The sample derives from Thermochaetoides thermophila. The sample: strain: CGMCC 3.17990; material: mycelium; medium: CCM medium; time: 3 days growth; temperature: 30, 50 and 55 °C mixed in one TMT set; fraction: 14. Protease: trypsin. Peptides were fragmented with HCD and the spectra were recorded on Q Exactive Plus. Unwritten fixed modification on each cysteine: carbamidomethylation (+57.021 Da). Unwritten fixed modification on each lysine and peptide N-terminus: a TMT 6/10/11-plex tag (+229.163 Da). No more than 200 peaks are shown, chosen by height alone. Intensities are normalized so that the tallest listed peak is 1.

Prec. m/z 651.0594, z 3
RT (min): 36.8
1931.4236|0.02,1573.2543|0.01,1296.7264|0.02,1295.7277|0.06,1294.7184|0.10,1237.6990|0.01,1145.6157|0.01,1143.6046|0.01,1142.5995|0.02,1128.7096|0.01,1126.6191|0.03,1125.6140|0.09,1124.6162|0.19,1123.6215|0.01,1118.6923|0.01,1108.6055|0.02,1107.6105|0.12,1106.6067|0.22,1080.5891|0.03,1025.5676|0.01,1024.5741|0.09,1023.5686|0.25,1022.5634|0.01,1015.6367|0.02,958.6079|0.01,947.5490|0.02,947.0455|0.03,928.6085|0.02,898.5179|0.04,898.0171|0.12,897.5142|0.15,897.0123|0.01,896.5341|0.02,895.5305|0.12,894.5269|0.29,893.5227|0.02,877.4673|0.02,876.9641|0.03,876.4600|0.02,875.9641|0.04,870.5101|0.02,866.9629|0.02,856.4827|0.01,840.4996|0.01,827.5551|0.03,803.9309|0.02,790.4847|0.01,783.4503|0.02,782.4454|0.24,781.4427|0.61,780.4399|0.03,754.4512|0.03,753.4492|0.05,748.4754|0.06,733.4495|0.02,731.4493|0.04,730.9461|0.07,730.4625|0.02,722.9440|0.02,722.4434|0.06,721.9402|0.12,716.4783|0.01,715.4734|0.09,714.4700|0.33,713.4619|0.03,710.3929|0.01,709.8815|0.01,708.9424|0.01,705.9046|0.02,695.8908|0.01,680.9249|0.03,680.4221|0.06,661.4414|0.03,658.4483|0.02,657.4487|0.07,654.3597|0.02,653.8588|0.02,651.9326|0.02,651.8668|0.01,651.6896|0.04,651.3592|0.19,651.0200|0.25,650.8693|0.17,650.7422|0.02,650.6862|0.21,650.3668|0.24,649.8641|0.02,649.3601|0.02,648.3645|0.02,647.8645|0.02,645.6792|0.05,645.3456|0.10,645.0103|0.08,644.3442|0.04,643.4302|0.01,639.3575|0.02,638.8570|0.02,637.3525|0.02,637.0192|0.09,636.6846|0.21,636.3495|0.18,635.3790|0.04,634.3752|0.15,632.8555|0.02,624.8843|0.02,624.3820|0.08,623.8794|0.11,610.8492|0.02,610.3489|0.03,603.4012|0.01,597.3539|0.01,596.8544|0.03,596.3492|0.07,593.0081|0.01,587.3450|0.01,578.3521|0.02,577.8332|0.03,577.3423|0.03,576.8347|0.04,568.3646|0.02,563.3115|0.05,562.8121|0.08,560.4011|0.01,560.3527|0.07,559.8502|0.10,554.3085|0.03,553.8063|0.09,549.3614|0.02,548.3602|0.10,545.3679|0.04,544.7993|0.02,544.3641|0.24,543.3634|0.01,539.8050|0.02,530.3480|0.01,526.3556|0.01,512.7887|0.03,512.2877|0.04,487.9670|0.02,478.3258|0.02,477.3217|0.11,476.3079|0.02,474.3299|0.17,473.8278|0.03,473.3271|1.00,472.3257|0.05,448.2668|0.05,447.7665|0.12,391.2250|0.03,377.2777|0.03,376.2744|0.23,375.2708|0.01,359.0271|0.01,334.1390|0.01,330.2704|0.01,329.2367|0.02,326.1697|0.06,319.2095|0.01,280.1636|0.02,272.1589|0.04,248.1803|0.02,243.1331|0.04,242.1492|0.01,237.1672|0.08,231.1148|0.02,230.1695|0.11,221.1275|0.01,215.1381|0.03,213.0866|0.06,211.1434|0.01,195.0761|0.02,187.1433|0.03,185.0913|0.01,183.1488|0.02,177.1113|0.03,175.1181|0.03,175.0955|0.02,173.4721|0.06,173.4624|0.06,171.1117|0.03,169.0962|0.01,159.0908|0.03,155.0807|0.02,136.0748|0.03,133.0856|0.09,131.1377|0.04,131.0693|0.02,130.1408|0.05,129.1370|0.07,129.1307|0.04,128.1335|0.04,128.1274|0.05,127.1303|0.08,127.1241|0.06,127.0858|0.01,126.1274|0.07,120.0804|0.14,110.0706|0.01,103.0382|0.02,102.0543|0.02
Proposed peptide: VFTGFLETIGLAPK, high, 99%
PTMs: only the fixed ones
Mass error: -1.6 ppm
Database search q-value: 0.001
Protein: Sterol 24-C-methyltransferase (CTHT_0006340, G0RYD9)
Location: 331-344
Taxon: Chaetomium thermophilum
Peptide ends: one end was not made by the enzyme
Assignments: 102.0543 immonium E; 120.0804 immonium F; 126.1274 reporter ion; 127.1241 reporter ion; 127.1303 reporter ion; 128.1274 reporter ion; 128.1335 reporter ion; 129.1307 reporter ion; 129.1370 reporter ion; 130.1408 reporter ion; 131.1377 reporter ion; 169.0962 int. AP; 171.1117 int. IG; 187.1433 int. TI-CO; 215.1381 int. TI; 230.1695 whole tag; 237.1672 y2 2+; 242.1492 int. GLA; 243.1331 int. LE; 272.1589 int. TIG; 329.2367 b1; 376.2744 y1; 377.2777 y1 M+1; 473.3271 y2; 474.3299 y2 M+1; 476.3079 b2; 526.3556 y3-H2O; 544.3641 y3; 545.3679 y3 M+1; 634.3752 b4; 635.3790 b4 M+1; 657.4487 y4; 658.4483 y4 M+1; 714.4700 y5; 715.4734 y5 M+1; 716.4783 y5 M+2; 753.4492 a5; 754.4512 a5 M+1; 781.4427 b5; 782.4454 b5 M+1; 783.4503 b5 M+2; 827.5551 y6; 894.5269 b6; 895.5305 b6 M+1; 896.5341 b6 M+2; 928.6085 y7; 1023.5686 b7; 1024.5741 b7 M+1; 1106.6067 b8-H2O; 1107.6105 b8-H2O M+1; 1108.6055 b8-H2O M+2; 1124.6162 b8; 1125.6140 b8 M+1; 1126.6191 b8 M+2; 1237.6990 b9; 1294.7184 b10; 1295.7277 b10 M+1; 1296.7264 b10 M+2